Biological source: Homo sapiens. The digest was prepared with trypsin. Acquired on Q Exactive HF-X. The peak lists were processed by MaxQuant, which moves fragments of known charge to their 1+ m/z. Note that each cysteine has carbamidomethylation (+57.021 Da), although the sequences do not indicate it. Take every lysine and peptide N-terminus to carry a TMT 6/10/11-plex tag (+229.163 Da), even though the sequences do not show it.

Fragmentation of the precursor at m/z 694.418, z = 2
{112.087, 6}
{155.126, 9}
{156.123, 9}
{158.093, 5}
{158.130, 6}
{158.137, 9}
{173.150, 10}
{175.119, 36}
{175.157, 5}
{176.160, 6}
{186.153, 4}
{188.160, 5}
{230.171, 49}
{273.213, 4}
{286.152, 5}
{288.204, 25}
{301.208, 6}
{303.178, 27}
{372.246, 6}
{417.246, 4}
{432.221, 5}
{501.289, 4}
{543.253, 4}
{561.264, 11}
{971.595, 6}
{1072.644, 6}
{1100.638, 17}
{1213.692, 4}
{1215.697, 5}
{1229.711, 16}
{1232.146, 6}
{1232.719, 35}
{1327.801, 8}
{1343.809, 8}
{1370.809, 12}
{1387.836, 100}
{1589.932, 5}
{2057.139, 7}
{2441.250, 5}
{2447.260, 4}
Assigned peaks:
- imm R-NH3, 112.087
- y1-NH3, 158.093
- y1, 175.119
- whole tag, 230.171
- y2, 288.204
- y3, 417.246
- b5, 971.595
- a6, 1072.644
- b6, 1100.638
- prec, 1387.836
Likeliest peptide: GKTPEEIR
Match confidence: 0.90
Next best: none in contention
Formula: C55[13C]8H108N14[15N]2O18
Monoisotopic mass: 1386.8237 Da
Matched intensity: 51%
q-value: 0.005
Protein: S-phase kinase-associated protein 1 (SKP1, P63208)
Organism: Homo sapiens